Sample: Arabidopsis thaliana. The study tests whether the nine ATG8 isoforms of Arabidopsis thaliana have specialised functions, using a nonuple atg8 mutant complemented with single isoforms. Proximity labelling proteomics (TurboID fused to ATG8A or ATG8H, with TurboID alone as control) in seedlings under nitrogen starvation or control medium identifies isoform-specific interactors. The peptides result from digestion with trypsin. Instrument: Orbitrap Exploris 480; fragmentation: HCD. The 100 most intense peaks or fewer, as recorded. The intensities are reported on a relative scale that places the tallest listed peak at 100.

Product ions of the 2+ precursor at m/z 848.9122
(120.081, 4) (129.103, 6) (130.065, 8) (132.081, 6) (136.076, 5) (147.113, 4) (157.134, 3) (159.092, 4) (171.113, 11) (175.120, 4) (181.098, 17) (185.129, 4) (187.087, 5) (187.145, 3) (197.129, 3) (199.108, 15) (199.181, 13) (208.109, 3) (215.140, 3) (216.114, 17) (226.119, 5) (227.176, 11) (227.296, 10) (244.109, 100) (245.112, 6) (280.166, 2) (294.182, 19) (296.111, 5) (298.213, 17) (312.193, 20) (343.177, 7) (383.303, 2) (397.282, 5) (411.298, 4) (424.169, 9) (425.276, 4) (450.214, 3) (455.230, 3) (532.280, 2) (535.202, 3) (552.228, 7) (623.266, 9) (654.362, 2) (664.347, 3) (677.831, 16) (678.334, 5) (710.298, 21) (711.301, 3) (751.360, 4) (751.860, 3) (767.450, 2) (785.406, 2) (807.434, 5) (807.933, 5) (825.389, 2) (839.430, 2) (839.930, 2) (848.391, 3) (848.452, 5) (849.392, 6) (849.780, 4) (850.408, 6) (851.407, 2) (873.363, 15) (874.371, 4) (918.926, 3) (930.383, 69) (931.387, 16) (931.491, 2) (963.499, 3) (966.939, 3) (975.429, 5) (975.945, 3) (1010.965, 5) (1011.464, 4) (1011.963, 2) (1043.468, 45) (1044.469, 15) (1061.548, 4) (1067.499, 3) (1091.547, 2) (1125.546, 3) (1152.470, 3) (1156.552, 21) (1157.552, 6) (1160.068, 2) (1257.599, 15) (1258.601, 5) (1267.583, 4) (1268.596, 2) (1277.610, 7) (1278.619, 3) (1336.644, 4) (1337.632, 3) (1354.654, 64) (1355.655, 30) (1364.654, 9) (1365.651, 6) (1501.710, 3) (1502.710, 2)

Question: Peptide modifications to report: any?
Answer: Yes, the following: methylthio (MMTS) blocking on C15.

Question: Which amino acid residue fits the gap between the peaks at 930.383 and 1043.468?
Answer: The spacing comes out at 113.085. That corresponds to leucine or isoleucine (L/I), residue mass 113.084.

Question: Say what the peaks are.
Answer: 129.103 y1-H2O; 136.076 Imm-Y; 147.113 y1; 159.092 Imm-W; 171.113 int. LG; 181.098 int. PT-H2O; 187.145 int. TL-CO; 197.129 int. VP; 199.108 int. PT; 199.181 int. LL-CO; 215.140 int. TL; 216.114 a2; 227.176 int. LL; 244.109 b2; 245.112 b2 13C; 294.182 int. PTL-H2O; 296.111 y2; 312.193 int. PTL; 343.177 b3; 424.169 y4; 425.276 int. PTLL; 535.202 y5-NH3; 552.228 y5; 623.266 y6; 654.362 b6; 677.831 y13²⁺; 678.334 y13²⁺ 13C; 710.298 y7; 711.301 y7 13C; 767.450 b7; 873.363 y8; 874.371 y8 13C; 930.383 y9; 931.387 y9 13C; 1043.468 y10; 1044.469 y10 13C; 1156.552 y11; 1157.552 y11 13C; 1257.599 y12; 1258.601 y12 13C; 1336.644 y13-H2O; 1354.654 y13; 1355.655 y13 13C

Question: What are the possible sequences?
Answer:
#1 GWVPTLLGYSAQGAC[Methylthio]K (prob. 99%)

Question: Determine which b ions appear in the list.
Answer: b2, b3, b6 and b7.

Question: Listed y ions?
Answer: y1, y2, y4, y5, y6, y7, y8, y9, y10, y11, y12 and y13.

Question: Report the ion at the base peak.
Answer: Peak m/z 244.109 -> b2: the first 2 residues (GW), charge 1+.

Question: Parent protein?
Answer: Mitochondrial phosphate carrier protein 3, mitochondrial (MPT3, Q9FMU6), residues 135 to 150.